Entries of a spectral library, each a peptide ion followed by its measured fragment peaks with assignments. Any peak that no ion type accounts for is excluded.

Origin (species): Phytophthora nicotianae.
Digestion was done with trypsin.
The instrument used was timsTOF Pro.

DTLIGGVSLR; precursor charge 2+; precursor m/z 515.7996
BEGIN PEAKS
(312.158, 10) (b3-H2O)
(330.168, 5) (b3)
(375.236, 2) (y3)
(474.307, 3) (y4)
(531.328, 12) (y5)
(588.349, 100) (y6)
(701.433, 68) (y7)
(814.516, 14) (y8)
END PEAKS
Estimated probability: 99%